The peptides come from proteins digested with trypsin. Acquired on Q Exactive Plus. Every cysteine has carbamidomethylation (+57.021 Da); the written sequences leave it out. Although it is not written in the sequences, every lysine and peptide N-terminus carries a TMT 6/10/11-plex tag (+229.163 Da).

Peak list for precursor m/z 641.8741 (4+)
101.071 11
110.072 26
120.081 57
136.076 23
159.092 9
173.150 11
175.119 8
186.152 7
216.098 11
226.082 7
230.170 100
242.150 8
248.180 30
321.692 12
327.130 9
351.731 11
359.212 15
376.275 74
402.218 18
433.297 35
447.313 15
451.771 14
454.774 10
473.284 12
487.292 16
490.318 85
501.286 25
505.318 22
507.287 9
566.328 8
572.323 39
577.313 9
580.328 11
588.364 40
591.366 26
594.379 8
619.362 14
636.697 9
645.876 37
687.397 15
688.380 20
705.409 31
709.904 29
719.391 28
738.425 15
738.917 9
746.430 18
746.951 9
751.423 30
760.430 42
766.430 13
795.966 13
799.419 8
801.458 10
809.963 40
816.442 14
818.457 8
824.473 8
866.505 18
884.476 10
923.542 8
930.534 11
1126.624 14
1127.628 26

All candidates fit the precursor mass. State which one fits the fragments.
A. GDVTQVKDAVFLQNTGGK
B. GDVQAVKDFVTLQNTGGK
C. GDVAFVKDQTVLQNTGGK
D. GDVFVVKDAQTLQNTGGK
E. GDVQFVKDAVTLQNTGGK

Result: C, GDVAFVKDQTVLQNTGGK.

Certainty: firm
Fragment matches: 101.071 = immonium Q | 120.081 = immonium F | 216.098 = int. NT | 230.170 = whole tag | 242.150 = int. LQ | 376.275 = y1 | 402.218 = b2 | 433.297 = y2 | 490.318 = y3 | 501.286 = b3 | 572.323 = b4 | 588.364 = b7++ | 591.366 = y4 | 645.876 = b8++ | 687.397 = y5-H2O | 688.380 = y5-NH3 | 705.409 = y5 | 709.904 = b9++ | 719.391 = b5 | 751.423 = b10-H2O++ | 760.430 = b10++ | 809.963 = b11++ | 816.442 = y6-NH3 | 818.457 = b6 | 866.505 = b12++ | 923.542 = y13++ | 930.534 = b13++